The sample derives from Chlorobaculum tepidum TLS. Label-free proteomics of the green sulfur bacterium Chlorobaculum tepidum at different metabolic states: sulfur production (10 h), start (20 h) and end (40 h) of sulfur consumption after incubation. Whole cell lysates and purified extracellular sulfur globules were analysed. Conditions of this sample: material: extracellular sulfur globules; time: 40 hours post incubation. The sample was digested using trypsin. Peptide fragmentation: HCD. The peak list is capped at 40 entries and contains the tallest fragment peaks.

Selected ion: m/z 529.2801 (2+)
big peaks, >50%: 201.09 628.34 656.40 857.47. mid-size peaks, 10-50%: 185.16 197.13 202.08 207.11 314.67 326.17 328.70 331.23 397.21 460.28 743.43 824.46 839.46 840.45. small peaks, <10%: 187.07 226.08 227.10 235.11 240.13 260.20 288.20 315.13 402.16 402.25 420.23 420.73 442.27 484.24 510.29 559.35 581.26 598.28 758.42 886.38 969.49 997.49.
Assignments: 857.47 is y8 | 656.40 is y6 | 201.09 is b2 | 743.43 is y7 | 397.21 is internal PVEA | 840.45 is y8-NH3 | 331.23 is y3 | 197.13 is internal PV | 460.28 is y4 | 202.08 is internal NS | 326.17 is internal PVE | 328.70 is y6++ | 839.46 is y8-H2O | 260.20 is y2 | 581.26 is b6-NH3 | 402.16 is b4 | 420.23 is y8-H2O++ | 559.35 is y5 | 598.28 is b6 | 315.13 is b3 | 969.49 is y9-NH3 | 510.29 is internal PVEAL | 442.27 is y4-H2O | 420.73 is y8-NH3++
Top hit: AENSPVEALK
P(correct): 99%
Theoretical neutral mass: 1056.5451 Da; Explained intensity: 64%; Bond coverage: 7 of 9; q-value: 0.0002; Protein match: histidine kinase (CT2060, Q8KAU2); Observed mass: 1056.546 Da